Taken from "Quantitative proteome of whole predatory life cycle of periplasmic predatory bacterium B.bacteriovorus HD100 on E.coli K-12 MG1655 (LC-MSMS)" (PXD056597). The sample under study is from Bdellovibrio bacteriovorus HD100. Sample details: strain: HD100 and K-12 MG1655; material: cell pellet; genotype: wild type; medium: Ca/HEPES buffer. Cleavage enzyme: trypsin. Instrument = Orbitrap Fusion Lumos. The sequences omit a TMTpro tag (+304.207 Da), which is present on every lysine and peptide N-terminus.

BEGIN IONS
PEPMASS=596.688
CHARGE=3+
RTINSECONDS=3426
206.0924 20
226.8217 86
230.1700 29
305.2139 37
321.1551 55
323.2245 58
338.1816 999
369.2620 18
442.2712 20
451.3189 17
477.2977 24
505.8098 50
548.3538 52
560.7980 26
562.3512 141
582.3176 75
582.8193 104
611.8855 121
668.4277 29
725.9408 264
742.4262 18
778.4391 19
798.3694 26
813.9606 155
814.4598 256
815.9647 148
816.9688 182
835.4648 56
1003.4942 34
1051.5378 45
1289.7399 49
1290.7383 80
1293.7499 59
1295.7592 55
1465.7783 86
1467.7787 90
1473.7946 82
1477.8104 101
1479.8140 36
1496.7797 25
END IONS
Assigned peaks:
338.18 → y2 +YR
778.44 → y6
835.46 → y7 +G
1051.54 → y9 +SE
369.26 → b1++ +K
477.30 → b3++ +SE
505.81 → b4++ +G
562.35 → b5++ +L
611.89 → b6++ +V
668.43 → b7++ +I
725.94 → b8++ +D
321.16 → y2-NH3
305.21 → intact tag
Best match: KSEGLVIDYR (confidence 0.99)
Calculated monoisotopic mass: 1787.0438 Da
Explained intensity: 49%
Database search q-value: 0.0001
From protein: Type I restriction enzyme endonuclease subunit (hsdR, Q6MH63)
Protein positions: 718-727
Taxon: Bdellovibrio bacteriovorus
Precursor neutral mass: 1787.042 Da